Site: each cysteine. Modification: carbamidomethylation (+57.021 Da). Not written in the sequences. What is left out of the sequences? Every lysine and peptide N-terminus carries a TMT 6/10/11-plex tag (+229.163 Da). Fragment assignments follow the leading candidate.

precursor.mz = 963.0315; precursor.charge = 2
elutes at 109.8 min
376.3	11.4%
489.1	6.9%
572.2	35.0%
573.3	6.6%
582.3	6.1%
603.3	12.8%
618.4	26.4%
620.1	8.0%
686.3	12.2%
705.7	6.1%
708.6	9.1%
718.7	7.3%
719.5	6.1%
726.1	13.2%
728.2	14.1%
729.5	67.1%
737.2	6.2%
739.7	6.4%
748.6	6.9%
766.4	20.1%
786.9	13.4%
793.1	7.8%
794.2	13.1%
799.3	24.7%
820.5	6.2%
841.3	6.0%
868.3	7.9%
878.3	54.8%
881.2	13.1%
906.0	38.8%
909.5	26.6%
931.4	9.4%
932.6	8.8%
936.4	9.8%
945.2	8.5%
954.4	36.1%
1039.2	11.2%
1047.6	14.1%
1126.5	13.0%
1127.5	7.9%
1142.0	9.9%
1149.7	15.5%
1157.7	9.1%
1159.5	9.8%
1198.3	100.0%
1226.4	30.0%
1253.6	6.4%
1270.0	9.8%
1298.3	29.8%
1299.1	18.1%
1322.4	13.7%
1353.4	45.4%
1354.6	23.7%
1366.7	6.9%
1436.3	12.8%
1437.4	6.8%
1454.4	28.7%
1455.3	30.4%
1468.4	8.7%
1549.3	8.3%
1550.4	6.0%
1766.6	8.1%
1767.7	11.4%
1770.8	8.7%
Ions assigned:
376.3 → y1 +K
489.1 → y2 +L
603.3 → y3 +N
766.4 → y4 +Y
1126.5 → y7 +CSI
1353.4 → y9 +NI
1468.4 → y10 +D
572.2 → b4
686.3 → b5 +N
799.3 → b6 +I
1159.5 → b9 +CSI
1322.4 → b10 +Y
931.4 → a7
573.3 → b4+i
1127.5 → y7+i
Proposed peptides:
1) GGLDNICSIYNLK (0.99)
Theoretical neutral mass: 1924.0494 Da; Mass error: -0.5 ppm; Intensity explained: 22%; Bond coverage: 8 of 12; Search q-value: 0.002; Neutral mass: 1924.048 Da; Peptide ends: one end was not made by the enzyme; Residues whose order the peaks leave open: G1-L3, C7-I9

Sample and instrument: The study covers Homo sapiens and Mus musculus. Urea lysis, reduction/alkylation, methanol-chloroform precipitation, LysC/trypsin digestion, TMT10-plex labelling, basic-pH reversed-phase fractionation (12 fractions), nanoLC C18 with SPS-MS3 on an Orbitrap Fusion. Experimental condition: material: hippocampus; tmt channels: Ubqln2 knockout and wild type littermates mixed; method: TMT10-plex SPS-MS3, Orbitrap Fusion; fraction: 2. Enzymatic digestion was performed using trypsin. Tandem mass spectra were obtained by CID. Fragment m/z values are accurate only to about 0.5.